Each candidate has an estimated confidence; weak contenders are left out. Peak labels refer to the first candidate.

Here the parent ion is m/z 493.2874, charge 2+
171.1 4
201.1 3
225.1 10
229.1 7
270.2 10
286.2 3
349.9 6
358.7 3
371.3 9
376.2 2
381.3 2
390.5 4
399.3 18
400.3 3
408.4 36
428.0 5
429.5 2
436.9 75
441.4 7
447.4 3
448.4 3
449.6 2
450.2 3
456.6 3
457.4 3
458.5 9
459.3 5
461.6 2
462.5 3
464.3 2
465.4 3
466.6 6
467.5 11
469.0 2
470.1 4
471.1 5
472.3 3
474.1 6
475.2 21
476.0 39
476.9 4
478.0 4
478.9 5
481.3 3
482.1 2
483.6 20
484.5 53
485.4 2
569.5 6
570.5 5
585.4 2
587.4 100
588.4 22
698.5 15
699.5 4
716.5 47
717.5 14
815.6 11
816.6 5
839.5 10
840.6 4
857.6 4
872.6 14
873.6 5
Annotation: y5 at 587.4; y6 +E at 716.5; y7 +V at 815.6; y7^2 at 408.4; y8 +G at 872.6; y8^2 at 436.9; b2 +LG at 171.1; b3 +V at 270.2; b4 +E at 399.3; b8 at 839.5; y5-18 at 569.5; y6-18 at 698.5; b4-18 at 381.3; a4 at 371.3; precursor-18^2 at 484.5; b4 isotope at 400.3; y5 isotope at 588.4; y6 isotope at 717.5; y7 isotope at 816.6; b8 isotope at 840.6; y8 isotope at 873.6
Best match: LGVEPNTKK
Probability: 0.99
Lower-ranked matches: none
PTMs: none
Formula: C43H76N12O14
Calculated mass: 984.5604 Da
Error: -0.2 ppm
Matched intensity: 65%
Bonds covered: 5 of 8
Taxon: Butyrivibrio fibrisolvens

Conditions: Seven gut bacterial species were grown in YCFA medium with wheat straw fiber or fructose as single cultures, pairwise cultures and four-member consortia to test how community partners reshape each species' proteome. Cell pellets and culture supernatants were profiled by GeLC-MS/MS or fractionated shotgun proteomics. Proteins were subjected to digestion with trypsin. Fragmented using CID. Fragment masses are of low resolution, good to about 0.5 m/z.